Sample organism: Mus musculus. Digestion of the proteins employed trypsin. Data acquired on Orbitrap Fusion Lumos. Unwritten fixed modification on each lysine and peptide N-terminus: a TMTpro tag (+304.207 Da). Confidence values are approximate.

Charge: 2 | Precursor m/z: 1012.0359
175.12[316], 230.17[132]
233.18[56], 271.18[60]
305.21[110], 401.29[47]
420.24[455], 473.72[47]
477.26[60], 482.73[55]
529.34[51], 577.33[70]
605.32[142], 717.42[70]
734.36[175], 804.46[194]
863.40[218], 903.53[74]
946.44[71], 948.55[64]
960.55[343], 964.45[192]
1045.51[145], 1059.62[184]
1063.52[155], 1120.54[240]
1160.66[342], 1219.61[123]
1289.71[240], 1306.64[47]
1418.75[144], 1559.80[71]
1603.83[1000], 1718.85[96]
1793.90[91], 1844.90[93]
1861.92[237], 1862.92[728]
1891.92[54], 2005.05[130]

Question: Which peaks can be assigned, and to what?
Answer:
- y1, 175.12
- y3, 401.29
- y4, 529.34
- y6, 717.42
- y7, 804.46
- y8, 903.53
- y9, 960.55
- y10, 1059.62
- y11, 1160.66
- y12, 1289.71
- y13, 1418.75
- y15, 1603.83
- b1, 420.24
- b2, 477.26
- b3, 605.32
- b4, 734.36
- b5, 863.40
- b6, 964.45
- b7, 1063.52
- b8, 1120.54
- b9, 1219.61
- b10, 1306.64
- y2-17, 271.18
- b6-18, 946.44
- b7-18, 1045.51
- b14-17, 1718.85
- a3, 577.33
- tag ion, 305.21

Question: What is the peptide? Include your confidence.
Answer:
* N[+0.9840]GQEETVGVSSTQLIR, probability 99%

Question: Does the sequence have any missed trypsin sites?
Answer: None present.

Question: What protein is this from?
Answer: H-2 class II histocompatibility antigen, A-D beta chain (H2-Ab1, P01921), residues 162 to 177 (not unique: other genes encoding it, 12).